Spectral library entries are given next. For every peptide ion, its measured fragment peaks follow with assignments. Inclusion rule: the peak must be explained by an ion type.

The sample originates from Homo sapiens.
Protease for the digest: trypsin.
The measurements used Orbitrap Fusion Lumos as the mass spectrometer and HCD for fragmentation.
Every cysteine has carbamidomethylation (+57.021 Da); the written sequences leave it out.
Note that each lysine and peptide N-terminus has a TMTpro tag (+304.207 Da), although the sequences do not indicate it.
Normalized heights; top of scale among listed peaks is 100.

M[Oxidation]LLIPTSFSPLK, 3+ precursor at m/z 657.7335
120.081 9 immonium F
305.215 5 cleaved tag
322.139 5 SFS internal
331.232 26 y3^2
451.320 58 y1
452.250 15 b1
520.240 5 PTSFS internal
564.404 21 y2
565.335 34 b2
614.420 14 b3-CH4SO
650.421 8 a3
661.457 83 y3
678.418 52 b3
727.504 30 b4-CH4SO
748.488 25 y4
763.507 9 a4
791.502 100 b4
1058.619 6 b7-H2O
1083.635 6 y7
1159.709 8 b8-CH4SO
1180.685 10 y8
Conf.: 99%